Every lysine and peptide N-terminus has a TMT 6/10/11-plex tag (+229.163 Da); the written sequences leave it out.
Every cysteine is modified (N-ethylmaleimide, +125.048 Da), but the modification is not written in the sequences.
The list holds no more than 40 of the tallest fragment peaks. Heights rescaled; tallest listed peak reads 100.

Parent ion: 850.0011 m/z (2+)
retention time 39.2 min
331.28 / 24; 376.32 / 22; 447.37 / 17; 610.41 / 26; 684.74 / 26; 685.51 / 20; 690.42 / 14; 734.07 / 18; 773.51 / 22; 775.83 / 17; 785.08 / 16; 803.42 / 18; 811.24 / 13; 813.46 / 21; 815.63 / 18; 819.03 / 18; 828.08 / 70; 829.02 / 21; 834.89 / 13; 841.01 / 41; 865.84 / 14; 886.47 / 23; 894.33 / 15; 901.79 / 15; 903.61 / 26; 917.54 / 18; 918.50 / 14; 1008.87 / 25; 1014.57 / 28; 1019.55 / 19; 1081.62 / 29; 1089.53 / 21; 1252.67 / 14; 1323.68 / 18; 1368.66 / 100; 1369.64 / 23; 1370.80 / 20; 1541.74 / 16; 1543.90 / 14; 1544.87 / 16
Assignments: 331.28 b1 | 376.32 y1 | 447.37 y2 | 610.41 y3 | 773.51 y4 | 813.46 b6 | 841.01 precursor-H2O^2+ | 886.47 y5 | 1014.57 y6 | 1089.53 b8 | 1252.67 b9 | 1323.68 b10 | 1368.66 y10 | 1369.64 y10 13C
Plausible peptides:
1. TPGSIQLYYAK	99%
Chemical formula: C74[13C]8H129N15[15N]2O21
Error: +7.0 ppm
Matched intensity: 43%
Backbone bonds with an ion: 7 of 10
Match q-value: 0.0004
Protein match: Growth hormone receptor (Ghr, P16882)
Protein positions: 78-88
Protein's organism: Mus musculus
Observed mass: 1697.988 Da

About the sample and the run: Biological source: Mus musculus. Cleaved with trypsin. Which instrument and fragmentation? LTQ Orbitrap Velos and CID. Fragments were measured at unit resolution, so match them within 0.5 m/z.